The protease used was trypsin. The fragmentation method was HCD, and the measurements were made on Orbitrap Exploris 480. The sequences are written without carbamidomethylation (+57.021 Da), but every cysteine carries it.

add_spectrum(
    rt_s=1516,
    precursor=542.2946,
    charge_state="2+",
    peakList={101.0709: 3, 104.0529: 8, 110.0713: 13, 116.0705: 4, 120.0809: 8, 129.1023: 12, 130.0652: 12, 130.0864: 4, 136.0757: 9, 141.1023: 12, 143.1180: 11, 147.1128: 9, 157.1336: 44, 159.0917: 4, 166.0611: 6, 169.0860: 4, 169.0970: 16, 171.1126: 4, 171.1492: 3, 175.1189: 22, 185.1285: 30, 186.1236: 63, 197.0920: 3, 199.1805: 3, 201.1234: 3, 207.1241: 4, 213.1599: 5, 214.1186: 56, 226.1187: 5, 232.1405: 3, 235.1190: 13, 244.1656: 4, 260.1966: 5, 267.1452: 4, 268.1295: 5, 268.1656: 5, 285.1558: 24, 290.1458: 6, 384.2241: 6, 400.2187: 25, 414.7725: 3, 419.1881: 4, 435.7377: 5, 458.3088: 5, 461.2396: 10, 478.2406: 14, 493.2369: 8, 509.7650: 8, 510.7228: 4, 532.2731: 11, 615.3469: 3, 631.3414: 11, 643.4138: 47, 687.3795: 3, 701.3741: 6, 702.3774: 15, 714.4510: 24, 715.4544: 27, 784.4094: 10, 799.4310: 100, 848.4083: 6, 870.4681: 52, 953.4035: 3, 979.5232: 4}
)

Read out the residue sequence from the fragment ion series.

The precursor m/z of 542.2946 at charge 2+ translates to a neutral mass of 1082.575 Da.

y ladder, starting at 19.018 for water plus a proton, read from the C-terminus:
y1 175.1189: +156.1011 = R
y2 290.1458: +115.0269 = D
y3 419.1881: +129.0423 = E
y4 532.2731: +113.0850 = L/I
y5 631.3414: +99.0683 = V
y6 702.3774: +71.0360 = A
y7 799.4310: +97.0536 = P
y8 870.4681: +71.0371 = A
Subtract the last y ion from the whole peptide (MH+): 213.11 = a gap (could be G + R, or N + V, in either order)

b series read N-terminus first; origin at a proton (1.007):
b2 214.1186: +213.1113 = a gap (could be G + R, or N + V, in either order)
b3 285.1558: +71.0372 = A

Result: (213.1113 Da)APAVLEDR, incomplete where a mass is shown. Any L could be I.

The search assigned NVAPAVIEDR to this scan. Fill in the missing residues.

- NV: calculated 213.111, observed 213.1113
Whole peptide: calculated 1082.572 Da, measured 1082.575.

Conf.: 99%
Assignments: y7 799.4310 | a2 186.1236 | b2 214.1186 | y8 870.4681 | y7++ 400.2187 | b3 285.1558 | y1 175.1189 | internal AP 169.0970 | y6 702.3774 | internal AP-CO 141.1023 | y4 532.2731 | internal VA-CO 143.1180 | y5 631.3414 | y2 290.1458 | b3-NH3 268.1295 | internal VAP 268.1656 | y8++ 435.7377 | internal VI 213.1599 | y3 419.1881 | internal VA 171.1126 | b3-H2O 267.1452 | b2-NH3 197.0920